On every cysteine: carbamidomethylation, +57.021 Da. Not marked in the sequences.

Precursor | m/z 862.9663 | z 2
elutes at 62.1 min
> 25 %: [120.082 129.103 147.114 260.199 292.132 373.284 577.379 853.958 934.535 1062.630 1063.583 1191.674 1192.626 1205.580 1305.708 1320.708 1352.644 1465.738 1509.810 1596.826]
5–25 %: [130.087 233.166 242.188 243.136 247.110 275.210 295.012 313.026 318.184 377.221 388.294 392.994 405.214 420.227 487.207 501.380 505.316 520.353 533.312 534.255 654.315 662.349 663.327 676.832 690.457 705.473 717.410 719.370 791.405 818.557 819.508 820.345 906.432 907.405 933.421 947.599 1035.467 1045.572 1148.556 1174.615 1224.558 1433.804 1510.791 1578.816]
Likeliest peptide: KSGFIEEDELGFILK (very high)
Mods: none; Error: +8.6 ppm; Share of listed intensity explained: 78%; From protein: Parvalbumin alpha (PVALB, P20472); Organism: Homo sapiens; Residues the ladder does not order: G3-F4
What each peak is: immonium F 120.082; y1-H2O 129.103; y1-NH3 130.087; y1 147.114; y2-H2O 242.188; int(IE) 243.136; y2 260.199; int(SGF) 292.132; int(GFI) 318.184; y3 373.284; int(SGFI) 405.214; b4 420.227; int(IEED) 487.207; a5 505.316; y4 520.353; b5 533.312; y5 577.379; b6 662.349; b12++ 676.832; y6 690.457; b7 791.405; y7 819.508; parent-H2O++ 853.958; b8 906.432; y8 934.535; b9 1035.467; y9-H2O 1045.572; y9 1063.583; b10 1148.556; y10-H2O 1174.615; y10 1192.626; b11 1205.580; y11 1305.708; b12 1352.644; b13 1465.738; y13 1509.810; b14 1578.816; y14 1596.826

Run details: The material is from Homo sapiens. Ion dissociation was performed by HCD.